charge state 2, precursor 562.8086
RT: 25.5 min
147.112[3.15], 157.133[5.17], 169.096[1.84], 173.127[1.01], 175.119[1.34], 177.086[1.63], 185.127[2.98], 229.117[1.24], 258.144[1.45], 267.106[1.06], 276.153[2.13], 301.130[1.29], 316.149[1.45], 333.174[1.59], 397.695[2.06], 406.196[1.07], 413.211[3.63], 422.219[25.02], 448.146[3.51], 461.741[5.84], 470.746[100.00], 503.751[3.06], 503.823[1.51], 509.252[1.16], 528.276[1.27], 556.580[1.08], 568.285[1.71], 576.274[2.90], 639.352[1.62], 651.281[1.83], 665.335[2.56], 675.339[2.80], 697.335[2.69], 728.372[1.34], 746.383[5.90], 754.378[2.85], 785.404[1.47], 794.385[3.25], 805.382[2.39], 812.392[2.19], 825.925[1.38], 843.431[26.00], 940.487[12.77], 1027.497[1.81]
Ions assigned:
147.112 → y1 +K
276.153 → y2 +E
413.211 → y3 +H
576.274 → y4 +Y
675.339 → y5 +V
746.383 → y6 +A
843.431 → y7 +P
422.219 → y7++
940.487 → y8 +P
470.746 → y8++
185.127 → b2 +LA
258.144 → y2-H2O
728.372 → y6-H2O
461.741 → y8-H2O++
157.133 → a2
169.096 → int(AP)
267.106 → int(HE)
301.130 → int(YH)
528.276 → int(PPAVY)
568.285 → int(PAVYH)
665.335 → int(PPAVYH)
Possible sequences:
#1 LAPPAVYHEK (confidence 99%)
Modified residues: none
Molecular formula: C53H81N13O14
Mass error: +0.0 ppm
Share of listed intensity explained: 83%
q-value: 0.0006
Measured neutral mass: 1123.603 Da

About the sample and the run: The sample under study is from Arabidopsis thaliana. AP-MS: IgG magnetic bead purification of GSrhino baits, on-bead Trypsin/Lys-C digest. PL-MS: TurboID biotinylation, streptavidin enrichment under denaturing conditions, on-bead digest plus acid elution. Nano-LC on 50 cm µPAC C18 column, Q Exactive DDA top5, positive mode. Sample details: strain: PSB-D cell culture; material: cell suspension culture cells. Digestion protease: trypsin. What were the spectra measured on? Q Exactive.